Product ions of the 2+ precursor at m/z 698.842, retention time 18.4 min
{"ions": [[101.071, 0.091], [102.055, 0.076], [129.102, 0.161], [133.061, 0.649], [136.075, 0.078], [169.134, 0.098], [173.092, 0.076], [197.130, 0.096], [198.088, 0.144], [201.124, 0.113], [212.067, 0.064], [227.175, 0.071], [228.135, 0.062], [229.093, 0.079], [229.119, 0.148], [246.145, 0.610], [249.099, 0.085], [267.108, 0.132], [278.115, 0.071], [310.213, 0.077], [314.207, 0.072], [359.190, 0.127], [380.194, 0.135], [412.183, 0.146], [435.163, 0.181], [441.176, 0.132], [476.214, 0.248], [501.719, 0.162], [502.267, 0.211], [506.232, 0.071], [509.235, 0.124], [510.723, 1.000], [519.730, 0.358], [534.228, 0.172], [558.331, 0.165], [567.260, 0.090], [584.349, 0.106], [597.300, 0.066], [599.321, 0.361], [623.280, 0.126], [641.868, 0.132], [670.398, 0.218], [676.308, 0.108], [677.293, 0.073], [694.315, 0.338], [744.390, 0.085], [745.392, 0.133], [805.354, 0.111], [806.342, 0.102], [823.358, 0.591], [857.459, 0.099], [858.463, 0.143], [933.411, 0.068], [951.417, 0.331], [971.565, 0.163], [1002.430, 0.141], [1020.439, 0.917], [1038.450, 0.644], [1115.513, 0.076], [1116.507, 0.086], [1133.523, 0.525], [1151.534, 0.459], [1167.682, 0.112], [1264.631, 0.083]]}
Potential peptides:
1. EHIENAEQSLLN, 0.99
Modifications: none | Calculated mass: 1395.6630 Da | Explained intensity: 67% | Peptide ends: one end was not made by the enzyme | Residues the ladder does not order: E1-H2
Assigned peaks: 133.061 = y1 +N, 246.145 = y2 +L, 267.108 = b2 +EH, 380.194 = b3 +I, 509.235 = b4 +E, 623.280 = b5 +N, 694.315 = b6 +A, 823.358 = b7 +E, 412.183 = b7²⁺, 951.417 = b8 +Q, 476.214 = b8²⁺, 1038.450 = b9 +S, 519.730 = b9²⁺, 1151.534 = b10 +L, 228.135 = y2-H2O, 229.119 = y2-NH3, 249.099 = b2-H2O, 676.308 = b6-H2O, 677.293 = b6-NH3, 805.354 = b7-H2O, 933.411 = b8-H2O, 1020.439 = b9-H2O, 510.723 = b9-H2O²⁺, 1133.523 = b10-H2O, 567.260 = b10-H2O²⁺, 102.055 = a1, 201.124 = SL internal, 227.175 = LL internal, 314.207 = SLL internal, 101.071 = immonium Q

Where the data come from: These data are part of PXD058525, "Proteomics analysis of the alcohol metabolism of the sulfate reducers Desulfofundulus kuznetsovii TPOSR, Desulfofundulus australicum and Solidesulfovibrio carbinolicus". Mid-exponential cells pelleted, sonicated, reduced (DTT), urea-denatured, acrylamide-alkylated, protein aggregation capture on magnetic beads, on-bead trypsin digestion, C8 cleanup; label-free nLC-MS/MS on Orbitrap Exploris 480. Sample details: organism: Desulfofundulus kuznetsovii; strain: TPOSR; material: cells; genotype: wild type; treatment: electron donor: lactate (control); dose: 20 mM; time: mid-exponential phase; setting: 55 °C. Enzyme used for proteolysis: trypsin. Acquisition details: instrument Orbitrap Exploris 480, fragmentation HCD.